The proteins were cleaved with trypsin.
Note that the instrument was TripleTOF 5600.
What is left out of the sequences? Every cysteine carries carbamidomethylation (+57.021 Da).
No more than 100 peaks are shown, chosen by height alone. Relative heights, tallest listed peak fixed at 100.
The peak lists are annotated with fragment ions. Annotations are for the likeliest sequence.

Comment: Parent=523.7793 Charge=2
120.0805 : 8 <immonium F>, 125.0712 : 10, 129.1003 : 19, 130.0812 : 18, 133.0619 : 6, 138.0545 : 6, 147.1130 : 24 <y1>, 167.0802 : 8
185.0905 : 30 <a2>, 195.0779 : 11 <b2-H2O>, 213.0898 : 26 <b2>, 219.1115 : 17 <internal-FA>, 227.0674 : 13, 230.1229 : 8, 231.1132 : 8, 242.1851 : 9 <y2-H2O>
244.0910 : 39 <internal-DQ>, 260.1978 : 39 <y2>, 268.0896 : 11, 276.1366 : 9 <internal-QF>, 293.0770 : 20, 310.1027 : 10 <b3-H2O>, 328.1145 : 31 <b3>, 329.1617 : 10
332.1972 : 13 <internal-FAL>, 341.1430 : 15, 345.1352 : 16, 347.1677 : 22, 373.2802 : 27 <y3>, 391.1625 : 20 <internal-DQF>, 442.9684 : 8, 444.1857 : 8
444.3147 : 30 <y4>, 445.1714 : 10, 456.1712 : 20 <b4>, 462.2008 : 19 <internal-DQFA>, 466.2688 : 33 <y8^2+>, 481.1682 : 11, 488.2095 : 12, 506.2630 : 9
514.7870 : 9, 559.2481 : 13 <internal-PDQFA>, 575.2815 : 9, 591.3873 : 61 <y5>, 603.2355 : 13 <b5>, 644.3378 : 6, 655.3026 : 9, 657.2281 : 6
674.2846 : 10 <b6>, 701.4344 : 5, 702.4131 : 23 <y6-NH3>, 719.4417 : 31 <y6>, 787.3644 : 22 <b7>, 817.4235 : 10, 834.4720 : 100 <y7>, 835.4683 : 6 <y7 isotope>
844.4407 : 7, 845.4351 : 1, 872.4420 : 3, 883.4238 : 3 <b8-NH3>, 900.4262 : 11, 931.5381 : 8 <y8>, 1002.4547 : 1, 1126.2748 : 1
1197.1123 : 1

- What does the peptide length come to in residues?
  The peptide has 9 residues.

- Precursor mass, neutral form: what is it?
  Applying (m/z − 1.00728) × 2 yields 1045.544 Da.

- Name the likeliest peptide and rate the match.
  DPDQFALLK
Certainty: high
Lower-ranked matches: none found

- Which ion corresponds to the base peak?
  Peak at m/z 834.4720, assigned y7: the last 7 residues (DQFALLK), charge 1+.

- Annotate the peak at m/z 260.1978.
  That peak, m/z 260.1978, is y2: the last 2 residues (LK), charge 1+.

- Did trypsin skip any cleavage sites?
  The peptide contains none.